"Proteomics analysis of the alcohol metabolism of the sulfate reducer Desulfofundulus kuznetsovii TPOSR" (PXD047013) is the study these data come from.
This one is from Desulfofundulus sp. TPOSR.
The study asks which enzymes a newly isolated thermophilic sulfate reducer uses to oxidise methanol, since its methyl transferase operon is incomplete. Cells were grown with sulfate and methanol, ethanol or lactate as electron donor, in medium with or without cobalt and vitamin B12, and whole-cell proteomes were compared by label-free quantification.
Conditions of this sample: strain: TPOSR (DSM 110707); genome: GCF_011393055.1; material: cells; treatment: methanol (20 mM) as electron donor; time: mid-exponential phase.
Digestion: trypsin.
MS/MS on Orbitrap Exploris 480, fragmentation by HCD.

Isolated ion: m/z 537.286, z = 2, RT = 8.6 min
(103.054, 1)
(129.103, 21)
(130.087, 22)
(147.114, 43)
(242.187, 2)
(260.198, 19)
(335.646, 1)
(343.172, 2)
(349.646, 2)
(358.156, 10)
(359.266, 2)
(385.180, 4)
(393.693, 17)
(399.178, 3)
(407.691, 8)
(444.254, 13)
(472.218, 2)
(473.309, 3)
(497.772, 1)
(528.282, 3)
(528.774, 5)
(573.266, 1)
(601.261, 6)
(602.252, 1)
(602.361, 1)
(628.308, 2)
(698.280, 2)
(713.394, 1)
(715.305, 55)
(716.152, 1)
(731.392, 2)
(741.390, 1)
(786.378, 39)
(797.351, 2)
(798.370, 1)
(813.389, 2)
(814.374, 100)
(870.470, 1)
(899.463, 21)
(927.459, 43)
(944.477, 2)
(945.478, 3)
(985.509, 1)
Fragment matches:
mz,ion
814.374,b7
715.305,b6
927.459,b8
147.114,y1
786.378,a7
130.087,y1-17
129.103,y1-18
899.463,a8
260.198,y2
444.254,y7(2+)
358.156,b6(2+)
407.691,b7(2+)
601.261,b5
528.774,prec-17(2+)
528.282,prec-18(2+)
399.178,b7-17(2+)
473.309,y4
797.351,b7-17
472.218,b4
242.187,y2-18
731.392,y6
359.266,y3
343.172,b3
698.280,b6-17
349.646,b6-17(2+)
870.470,y7-17
713.394,y6-18
985.509,y8-17
573.266,a5
Proposed sequence: ADREENVIK
Conf.: 99%
Calculated monoisotopic mass: 1072.5513 Da | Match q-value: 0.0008 | Protein match: Large ribosomal subunit protein uL4 (rplD, A0A1M6G7V7) | Position in protein: 157-165 | Measured neutral mass: 1072.557 Da | Termini: one end was not made by the enzyme